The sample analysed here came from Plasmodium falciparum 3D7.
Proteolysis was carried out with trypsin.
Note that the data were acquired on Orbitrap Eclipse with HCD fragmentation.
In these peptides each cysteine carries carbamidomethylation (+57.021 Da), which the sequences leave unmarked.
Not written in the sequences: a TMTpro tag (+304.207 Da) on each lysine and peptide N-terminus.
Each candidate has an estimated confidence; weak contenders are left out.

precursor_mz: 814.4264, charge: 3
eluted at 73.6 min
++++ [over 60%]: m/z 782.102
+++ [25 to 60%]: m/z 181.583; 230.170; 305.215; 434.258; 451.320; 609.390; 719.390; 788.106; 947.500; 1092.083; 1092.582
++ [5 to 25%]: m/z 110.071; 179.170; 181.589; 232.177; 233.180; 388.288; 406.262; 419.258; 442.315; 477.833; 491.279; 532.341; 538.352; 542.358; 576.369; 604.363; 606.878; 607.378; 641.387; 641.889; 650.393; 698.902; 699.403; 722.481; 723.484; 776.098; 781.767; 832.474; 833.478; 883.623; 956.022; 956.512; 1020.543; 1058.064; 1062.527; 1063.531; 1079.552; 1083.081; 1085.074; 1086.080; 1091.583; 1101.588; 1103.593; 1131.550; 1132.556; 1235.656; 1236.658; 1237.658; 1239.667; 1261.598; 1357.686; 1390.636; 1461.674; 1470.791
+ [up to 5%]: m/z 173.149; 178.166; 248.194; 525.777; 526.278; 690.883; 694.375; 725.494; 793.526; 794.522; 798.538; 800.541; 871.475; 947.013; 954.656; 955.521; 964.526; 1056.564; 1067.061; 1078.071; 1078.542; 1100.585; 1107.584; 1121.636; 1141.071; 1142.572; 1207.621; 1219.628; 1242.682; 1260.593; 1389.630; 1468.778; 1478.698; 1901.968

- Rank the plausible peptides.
  EGLDIDDS(ph)EEAKK, confident, 99%

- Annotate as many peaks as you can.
  m/z 451.320: y1
m/z 883.623: y2
m/z 442.315: y2++
m/z 954.656: y3
m/z 477.833: y3++
m/z 542.358: y4++
m/z 606.878: y5++
m/z 434.258: b1
m/z 491.279: b2
m/z 604.363: b3
m/z 719.390: b4
m/z 832.474: b5
m/z 947.500: b6
m/z 1062.527: b7
m/z 641.387: y6-H3PO4++
m/z 698.902: y7-H3PO4++
m/z 955.521: y12-H3PO4++
m/z 1131.550: b8-H3PO4
m/z 1260.593: b9-H3PO4
m/z 1389.630: b10-H3PO4
m/z 406.262: a1
m/z 576.369: a3
m/z 781.767: precursor-H3PO4+++
m/z 305.215: whole tag
m/z 607.378: y5++ isotope
m/z 641.889: y6-H3PO4++ isotope
m/z 699.403: y7-H3PO4++ isotope
m/z 833.478: b5 isotope
m/z 1063.531: b7 isotope
m/z 1132.556: b8-H3PO4 isotope
m/z 1261.598: b9-H3PO4 isotope

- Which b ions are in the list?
  b1, b2, b3, b4, b5, b6 and b7.

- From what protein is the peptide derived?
  Heat shock protein 90 (PF3D7_0708400, Q8IC05), residues 566 to 578.

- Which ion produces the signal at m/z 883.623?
  It is y2 at m/z 883.623: the last 2 residues (KK), charge 1+.

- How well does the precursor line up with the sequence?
  m/z (calc) = 814.4258; error = +0.7 ppm.